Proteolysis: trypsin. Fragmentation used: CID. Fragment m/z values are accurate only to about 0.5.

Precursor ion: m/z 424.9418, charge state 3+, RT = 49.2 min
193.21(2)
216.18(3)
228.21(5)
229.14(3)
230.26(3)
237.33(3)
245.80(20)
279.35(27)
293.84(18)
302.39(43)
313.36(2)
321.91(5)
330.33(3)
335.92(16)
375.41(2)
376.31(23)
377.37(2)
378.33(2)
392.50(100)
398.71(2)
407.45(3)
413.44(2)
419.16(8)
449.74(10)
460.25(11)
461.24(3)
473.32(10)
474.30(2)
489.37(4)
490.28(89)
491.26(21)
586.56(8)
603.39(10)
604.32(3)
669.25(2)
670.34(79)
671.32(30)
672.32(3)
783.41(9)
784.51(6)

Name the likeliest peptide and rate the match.
(tmt)-MVPLLNK(tmt) (prob. 0.95)

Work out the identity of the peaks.
  245.80 y2^2
  279.35 b3^2
  302.39 y3^2
  335.92 b4^2
  376.31 y1
  377.37 y1 iso1
  392.50 b5^2
  407.45 y5^2
  449.74 b6^2
  460.25 b2
  461.24 b2 iso1
  473.32 y2-NH3
  474.30 y2-NH3 iso1
  490.28 y2
  491.26 y2 iso1
  603.39 y3
  604.32 y3 iso1
  670.34 b4
  671.32 b4 iso1
  783.41 b5
  784.51 b5 iso1